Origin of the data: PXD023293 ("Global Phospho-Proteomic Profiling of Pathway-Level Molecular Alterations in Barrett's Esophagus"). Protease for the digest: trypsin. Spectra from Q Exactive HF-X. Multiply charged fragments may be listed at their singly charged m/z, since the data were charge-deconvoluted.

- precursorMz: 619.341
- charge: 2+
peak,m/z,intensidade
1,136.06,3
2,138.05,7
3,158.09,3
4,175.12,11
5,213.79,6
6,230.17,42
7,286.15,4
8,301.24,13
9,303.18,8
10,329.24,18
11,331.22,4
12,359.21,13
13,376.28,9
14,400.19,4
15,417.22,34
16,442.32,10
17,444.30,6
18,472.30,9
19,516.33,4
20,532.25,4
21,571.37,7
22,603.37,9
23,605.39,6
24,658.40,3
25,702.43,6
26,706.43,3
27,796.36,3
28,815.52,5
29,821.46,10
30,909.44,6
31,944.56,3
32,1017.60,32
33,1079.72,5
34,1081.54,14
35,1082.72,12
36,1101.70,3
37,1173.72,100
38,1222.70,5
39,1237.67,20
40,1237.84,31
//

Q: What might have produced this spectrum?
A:
1. [+229.1629]-VIYTN[+0.9840]NQR | confident, 99%

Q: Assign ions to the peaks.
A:
m/z 230.17: whole tag
m/z 417.22: y3
m/z 1237.67: p
m/z 329.24: b1
m/z 301.24: a1
m/z 175.12: y1
m/z 442.32: b2
m/z 821.46: b5
m/z 303.18: y2
m/z 605.39: b3
m/z 909.44: y7
m/z 532.25: y4
m/z 400.19: y3-NH3
m/z 286.15: y2-NH3
m/z 158.09: y1-NH3
m/z 796.36: y6
m/z 706.43: b4